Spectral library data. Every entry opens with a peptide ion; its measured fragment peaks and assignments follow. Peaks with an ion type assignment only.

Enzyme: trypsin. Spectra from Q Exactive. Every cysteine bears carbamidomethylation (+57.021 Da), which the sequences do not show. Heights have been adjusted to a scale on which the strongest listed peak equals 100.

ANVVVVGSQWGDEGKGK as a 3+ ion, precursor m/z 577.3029
pk 1247.61 15 y12;
pk 1148.54 35 y11;
pk 876.42 31 y8;
pk 723.38 13 y14 2+;
pk 690.35 24 y7;
pk 673.84 26 y13 2+;
pk 624.31 29 y12 2+;
pk 574.77 22 y11 2+;
pk 518.30 11 y5;
pk 384.23 9 b4;
pk 298.21 11 internal VVV;
pk 285.16 35 b3;
pk 257.16 8 a3;
pk 204.14 12 y2;
pk 186.12 11 y2-H2O;
pk 186.09 100 b2;
pk 169.06 18 b2-NH3;
pk 158.09 9 a2;
pk 129.10 14 y1-H2O
How sure: 0.99

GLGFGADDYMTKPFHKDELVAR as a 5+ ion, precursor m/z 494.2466
pk 1211.65 16 y10;
pk 830.48 13 y7;
pk 786.42 60 y13 2+;
pk 720.91 45 y12 2+;
pk 702.38 42 y6;
pk 698.68 59 y18 3+ isotope;
pk 698.35 36 y18 3+;
pk 670.38 18 y11 2+;
pk 606.33 100 y10 2+;
pk 587.35 15 y5;
pk 524.62 48 y13 3+;
pk 484.27 43 y8 2+;
pk 415.74 12 y7 2+;
pk 359.12 11 internal GADD;
pk 345.23 11 y3;
pk 302.10 11 internal ADD;
pk 246.16 14 y2;
pk 244.09 12 internal GAD;
pk 175.12 41 y1;
pk 171.11 51 b2
How sure: 0.99

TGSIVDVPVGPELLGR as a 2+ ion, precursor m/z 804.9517
pk 1250.72 15 y12;
pk 1151.65 26 y11;
pk 1036.62 16 y10;
pk 937.55 100 y9;
pk 920.53 2 y9-NH3;
pk 840.49 4 y8;
pk 741.43 9 y7;
pk 684.41 3 y6;
pk 672.36 3 b7;
pk 654.35 4 b7-H2O;
pk 644.37 2 a7;
pk 573.29 9 b6;
pk 555.28 7 b6-H2O;
pk 469.28 4 y9 2+;
pk 458.26 3 b5;
pk 440.25 3 b5-H2O;
pk 430.27 3 a5;
pk 413.24 3 internal ELLG;
pk 397.21 2 internal GPEL;
pk 359.19 8 b4;
pk 341.18 10 b4-H2O;
pk 331.20 5 a4;
pk 328.19 2 internal IVD;
pk 246.11 10 b3;
pk 232.14 2 y2;
pk 228.10 9 b3-H2O;
pk 213.16 2 internal IV;
pk 201.12 2 internal SI;
pk 175.12 2 y1;
pk 173.13 2 internal SI-CO;
pk 159.08 3 b2
How sure: 0.99

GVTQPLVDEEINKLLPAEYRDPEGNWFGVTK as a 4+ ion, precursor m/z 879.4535
pk 1865.89 5 y16;
pk 1460.24 5 y25 2+;
pk 1410.70 7 y24 2+;
pk 1288.66 4 y22 2+;
pk 1224.65 9 y21 2+ isotope;
pk 1224.15 4 y21 2+;
pk 1167.60 11 y20 2+;
pk 1134.56 16 y10;
pk 1110.57 7 y19 2+;
pk 1046.53 14 y18 2+;
pk 1043.87 100 y27 3+;
pk 1011.85 13 y26 3+ isotope;
pk 1011.52 5 y26 3+;
pk 989.99 16 y17 2+;
pk 974.16 20 y25 3+ isotope;
pk 973.83 9 y25 3+;
pk 933.45 51 y16 2+;
pk 908.47 4 y8;
pk 902.46 5 y23 3+;
pk 849.41 3 y14 2+;
pk 784.88 13 y13 2+;
pk 732.34 4 internal PAEYRD;
pk 683.33 7 internal PLVDEE;
pk 622.64 5 y16 3+;
pk 554.28 3 internal PLVDE;
pk 551.32 5 y5;
pk 425.24 8 internal PLVD;
pk 404.25 8 y4;
pk 386.20 5 b4;
pk 368.19 14 b4-H2O;
pk 310.21 6 internal PLV;
pk 258.15 15 b3;
pk 248.16 13 y2
How sure: 0.99

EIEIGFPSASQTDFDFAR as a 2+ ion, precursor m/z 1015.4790
pk 1787.82 1 y16;
pk 1658.78 6 y15;
pk 1545.70 29 y14;
pk 1488.69 9 y13;
pk 1341.61 100 y12;
pk 1324.59 3 y12-NH3;
pk 1323.61 4 y12-H2O;
pk 1244.56 8 y11;
pk 1157.53 6 y10;
pk 1086.49 10 y9;
pk 999.46 4 y8;
pk 871.39 5 y7;
pk 770.35 3 y6;
pk 744.85 3 y13 2+;
pk 689.35 3 b6;
pk 671.31 15 y12 2+;
pk 661.36 3 a6;
pk 655.32 8 y5;
pk 542.28 4 b5;
pk 524.28 5 b5-H2O;
pk 508.25 3 y4;
pk 485.26 2 b4;
pk 467.25 3 b4-H2O;
pk 447.22 5 internal EIGF;
pk 393.22 9 y3;
pk 372.18 14 b3;
pk 354.17 9 b3-H2O;
pk 334.14 4 internal DFA;
pk 300.16 5 internal EIG;
pk 246.16 1 y2;
pk 243.13 13 b2;
pk 225.12 8 b2-H2O;
pk 215.14 10 a2;
pk 205.10 1 internal GF;
pk 185.09 1 internal PS;
pk 175.12 3 y1
How sure: 0.99

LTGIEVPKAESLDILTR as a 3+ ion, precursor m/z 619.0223
pk 1242.71 100 y11;
pk 1017.56 41 y9;
pk 946.52 18 y8;
pk 871.50 29 y16 2+;
pk 820.97 73 y15 2+;
pk 817.49 18 y7;
pk 735.92 27 y13 2+;
pk 727.41 15 y13-NH3 2+;
pk 726.92 8 y13-H2O 2+;
pk 671.39 25 y12 2+;
pk 621.86 92 y11 2+;
pk 617.37 19 y5;
pk 613.36 5 b6;
pk 573.33 9 y10 2+;
pk 502.34 26 y4;
pk 401.21 5 internal TGIE;
pk 389.25 6 y3;
pk 300.16 38 internal GIE;
pk 272.16 6 b3;
pk 254.15 28 b3-H2O;
pk 243.14 5 internal IE;
pk 226.16 27 internal PK;
pk 215.14 40 b2;
pk 201.12 16 internal SL;
pk 197.13 9 b2-H2O;
pk 187.14 60 a2;
pk 175.12 20 y1;
pk 171.11 24 internal GI;
pk 143.12 23 internal GI-CO
How sure: 0.99